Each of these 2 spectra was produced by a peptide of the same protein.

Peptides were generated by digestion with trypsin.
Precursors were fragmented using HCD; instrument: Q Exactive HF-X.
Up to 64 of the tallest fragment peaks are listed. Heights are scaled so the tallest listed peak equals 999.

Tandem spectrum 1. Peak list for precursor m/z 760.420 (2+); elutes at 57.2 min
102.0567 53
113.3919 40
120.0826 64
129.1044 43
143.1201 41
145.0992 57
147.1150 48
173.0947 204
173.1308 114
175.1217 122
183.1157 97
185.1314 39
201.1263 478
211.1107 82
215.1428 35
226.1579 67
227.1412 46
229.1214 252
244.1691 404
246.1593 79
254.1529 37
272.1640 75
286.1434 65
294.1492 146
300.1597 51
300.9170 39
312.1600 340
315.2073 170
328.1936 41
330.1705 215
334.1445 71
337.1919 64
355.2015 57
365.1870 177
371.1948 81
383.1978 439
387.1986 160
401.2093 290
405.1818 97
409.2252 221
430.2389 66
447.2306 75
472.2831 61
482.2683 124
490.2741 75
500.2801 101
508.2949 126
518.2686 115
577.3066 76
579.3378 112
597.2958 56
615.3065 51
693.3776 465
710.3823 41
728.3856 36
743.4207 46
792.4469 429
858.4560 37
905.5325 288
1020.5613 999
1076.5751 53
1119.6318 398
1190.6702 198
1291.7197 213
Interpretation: EVTAVDLVNAVYAR, almost certain
Fragment assignments:
102.0567	a1
145.0992	internal-TA-CO
173.0947	internal-TA
175.1217	y1
201.1263	a2
211.1107	b2-H2O
229.1214	b2
246.1593	y2
254.1529	internal-VTA-H2O
272.1640	internal-VTA
286.1434	internal-AVD
312.1600	b3-H2O
328.1936	internal-VDL
330.1705	b3
383.1978	b4-H2O
401.2093	b4
409.2252	y3
472.2831	a5
482.2683	b5-H2O
500.2801	b5
508.2949	y4
579.3378	y5
597.2958	b6-H2O
615.3065	b6
693.3776	y6
710.3823	b7-H2O
728.3856	b7
792.4469	y7
905.5325	y8
1020.5613	y9
1119.6318	y10
1190.6702	y11
1291.7197	y12

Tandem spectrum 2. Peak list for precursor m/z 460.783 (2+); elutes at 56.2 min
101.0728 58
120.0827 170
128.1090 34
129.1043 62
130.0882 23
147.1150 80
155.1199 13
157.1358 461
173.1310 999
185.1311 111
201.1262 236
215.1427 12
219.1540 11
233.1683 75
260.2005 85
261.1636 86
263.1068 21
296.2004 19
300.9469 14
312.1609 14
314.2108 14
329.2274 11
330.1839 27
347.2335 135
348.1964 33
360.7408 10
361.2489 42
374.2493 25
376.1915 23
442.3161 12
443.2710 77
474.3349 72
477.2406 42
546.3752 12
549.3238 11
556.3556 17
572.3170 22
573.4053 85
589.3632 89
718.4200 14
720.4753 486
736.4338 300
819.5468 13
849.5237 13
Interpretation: ALFDLTIK, almost certain
Fragment assignments:
120.0827	imm. F
129.1043	y1-H2O
130.0882	y1-NH3
147.1150	y1
157.1358	a2
185.1311	b2
260.2005	y2
361.2489	y3
376.1915	internal-LFD
474.3349	y4
477.2406	internal-FDLT
589.3632	y5
718.4200	y6-H2O
736.4338	y6
849.5237	y7

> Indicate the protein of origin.
Glutamyl-tRNA(Gln) amidotransferase subunit A (gatA, A0A1D2L951, Brochothrix thermosphacta).

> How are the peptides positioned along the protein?
ALFDLTIK (2-9), EVTAVDLVNAVYAR (19-32).

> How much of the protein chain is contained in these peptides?
Coverage = 22/483 residues = 5%.